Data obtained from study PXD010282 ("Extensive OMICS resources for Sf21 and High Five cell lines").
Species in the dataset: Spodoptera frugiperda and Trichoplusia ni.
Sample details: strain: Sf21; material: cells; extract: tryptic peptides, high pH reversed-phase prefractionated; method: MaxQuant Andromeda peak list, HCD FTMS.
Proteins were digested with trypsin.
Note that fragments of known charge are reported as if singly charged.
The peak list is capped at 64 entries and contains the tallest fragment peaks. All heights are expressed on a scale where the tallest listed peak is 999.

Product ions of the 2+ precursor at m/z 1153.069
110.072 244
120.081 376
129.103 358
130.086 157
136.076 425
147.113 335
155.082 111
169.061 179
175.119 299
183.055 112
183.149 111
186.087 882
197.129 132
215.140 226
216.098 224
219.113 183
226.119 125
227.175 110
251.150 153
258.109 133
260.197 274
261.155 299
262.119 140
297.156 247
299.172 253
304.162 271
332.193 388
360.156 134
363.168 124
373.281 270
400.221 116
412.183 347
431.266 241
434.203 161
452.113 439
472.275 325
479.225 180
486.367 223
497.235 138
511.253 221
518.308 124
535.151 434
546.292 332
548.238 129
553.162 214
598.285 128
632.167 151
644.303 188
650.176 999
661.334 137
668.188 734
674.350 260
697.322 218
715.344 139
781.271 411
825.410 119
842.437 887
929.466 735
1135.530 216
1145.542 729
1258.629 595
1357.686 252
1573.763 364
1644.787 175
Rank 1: GQITNFASEVLSESPAQDVANK (secure, 99%)
PTMs: none; Chemical formula: C98H157N27O37; Theoretical neutral mass: 2304.1234 Da; Explained intensity: 58%; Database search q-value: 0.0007; Measured neutral mass: 2304.123 Da
Marked peaks: immonium F at 120.081, y1-18 at 129.103, y1-17 at 130.086, y1 at 147.113, b2-17 at 169.061, b2 at 186.087, int(IT-18) at 197.129, int(IT) at 215.140, int(TN) at 216.098, int(FA) at 219.113, y2 at 261.155, int(NF) at 262.119, int(PAQ) at 297.156, b3 at 299.172, y3 at 332.193, int(TNF) at 363.168, b4 at 400.221, int(PAQD) at 412.183, y4 at 431.266, int(TNFA) at 434.203, b5-17 at 497.235, int(PAQDV) at 511.253, y5 at 546.292, b6-17 at 644.303, b6 at 661.334, y6 at 674.350, b7-17 at 715.344, y8-17 at 825.410, y8 at 842.437, y9 at 929.466, y11 at 1145.542, y12 at 1258.629, y13 at 1357.686, y15 at 1573.763, y16 at 1644.787